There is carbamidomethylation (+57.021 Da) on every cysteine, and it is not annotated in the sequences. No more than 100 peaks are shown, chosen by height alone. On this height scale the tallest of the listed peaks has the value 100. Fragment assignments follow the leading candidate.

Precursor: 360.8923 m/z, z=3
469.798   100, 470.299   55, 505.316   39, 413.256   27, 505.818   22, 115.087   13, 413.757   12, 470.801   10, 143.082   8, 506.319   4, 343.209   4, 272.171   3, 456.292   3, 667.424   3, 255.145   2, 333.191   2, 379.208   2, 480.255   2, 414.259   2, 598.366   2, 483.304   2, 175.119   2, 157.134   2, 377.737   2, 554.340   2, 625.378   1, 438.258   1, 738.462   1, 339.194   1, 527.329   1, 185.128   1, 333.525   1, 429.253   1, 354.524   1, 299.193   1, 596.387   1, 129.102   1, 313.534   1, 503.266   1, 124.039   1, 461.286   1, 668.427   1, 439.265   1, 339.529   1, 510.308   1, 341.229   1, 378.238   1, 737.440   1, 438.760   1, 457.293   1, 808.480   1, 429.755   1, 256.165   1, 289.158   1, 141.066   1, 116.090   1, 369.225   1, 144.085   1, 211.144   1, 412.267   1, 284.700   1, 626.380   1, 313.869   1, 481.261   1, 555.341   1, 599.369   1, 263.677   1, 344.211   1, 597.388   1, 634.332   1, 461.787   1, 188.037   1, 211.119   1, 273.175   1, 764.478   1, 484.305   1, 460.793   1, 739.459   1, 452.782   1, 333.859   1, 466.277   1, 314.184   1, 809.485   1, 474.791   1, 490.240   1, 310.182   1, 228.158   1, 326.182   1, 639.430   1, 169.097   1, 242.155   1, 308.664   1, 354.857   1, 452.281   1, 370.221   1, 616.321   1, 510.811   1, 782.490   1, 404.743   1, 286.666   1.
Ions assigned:
y_1+: 175.119
y_2+: 272.171
y_3+: 343.209
y_4+: 456.292
y_5+: 527.329
y_6+: 598.366
y_7++: 377.737
y_8++: 413.256
y_9++: 469.798
y_9+++: 313.534
y_10++: 505.316
b_2+: 143.082
b_3+: 256.165
b_5+: 483.304
b_5++: 242.155
b_6+: 554.340
b_7+: 625.378
b_8+: 738.462
y_2-NH3+: 255.145
y_3-NH3+: 326.182
y_5-NH3+: 510.308
y_7-NH3+: 737.440
y_7-NH3++: 369.225
y_8-NH3+: 808.480
y_8-NH3++: 404.743
y_9-NH3++: 461.286
b_5-NH3+: 466.277
a_2+: 115.087
AL-CO internal: 157.134
AP internal: 169.097
AL internal: 185.128
LAR internal: 341.229
ARAA internal: 370.221
ALAR internal: 412.267
a_2+ isotope: 116.090
b_2+ isotope: 144.085
y_2+ isotope: 273.175
y_9+++ isotope: 313.869
y_3+ isotope: 344.211
y_7++ isotope: 378.238
y_8++ isotope: 413.757
y_8++ 2nd isotope: 414.259
y_4+ isotope: 457.293
y_9-NH3++ isotope: 461.787
y_9++ isotope: 470.299
y_9++ 2nd isotope: 470.801
b_5+ isotope: 484.305
y_10++ isotope: 505.818
y_10++ 2nd isotope: 506.319
b_6+ isotope: 555.341
y_6+ isotope: 599.369
b_7+ isotope: 626.380
b_8+ isotope: 739.459
y_8-NH3+ isotope: 809.485
Best match: AALARAALAPR
Match probability: 0.99
Other candidates: none found
Theoretical neutral mass: 1079.6564 Da
Precursor mass error: -1.2 ppm
Matched intensity: 91%
Precursor neutral mass: 1079.655 Da

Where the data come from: Fragmentation | HCD. The sample consists of synthetic peptides.